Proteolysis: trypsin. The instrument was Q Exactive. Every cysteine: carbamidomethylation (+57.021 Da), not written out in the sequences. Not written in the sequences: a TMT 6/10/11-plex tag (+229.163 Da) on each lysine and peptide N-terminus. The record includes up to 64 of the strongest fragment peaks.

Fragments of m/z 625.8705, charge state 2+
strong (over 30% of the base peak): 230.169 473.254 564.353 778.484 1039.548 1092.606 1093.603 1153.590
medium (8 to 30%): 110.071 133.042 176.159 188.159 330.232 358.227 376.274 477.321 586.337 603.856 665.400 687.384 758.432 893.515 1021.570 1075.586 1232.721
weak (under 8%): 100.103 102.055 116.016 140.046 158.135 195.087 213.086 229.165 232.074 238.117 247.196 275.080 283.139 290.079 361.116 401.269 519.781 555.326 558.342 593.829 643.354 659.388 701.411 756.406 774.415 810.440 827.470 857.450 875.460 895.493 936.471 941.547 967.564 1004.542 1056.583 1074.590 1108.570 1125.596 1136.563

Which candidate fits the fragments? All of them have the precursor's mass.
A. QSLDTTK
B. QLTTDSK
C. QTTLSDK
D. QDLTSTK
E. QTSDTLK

D (QDLTSTK). Count the b and y ions that match: 7 for A, 4 for B, 4 for C, 12 for D and 4 for E.

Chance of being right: 99%
Assigned peaks: cleaved tag = 230.169 | a1+ = 330.232 | b1+ = 358.227 | y1+ = 376.274 | b2+ = 473.254 | y2+ = 477.321 | a3+ = 558.342 | y3+ = 564.353 | b3+ = 586.337 | a4+ = 659.388 | y4+ = 665.400 | b4+ = 687.384 | b5-H2O+ = 756.406 | b5+ = 774.415 | y5+ = 778.484 | b6-H2O+ = 857.450 | b6+ = 875.460 | y6+ = 893.515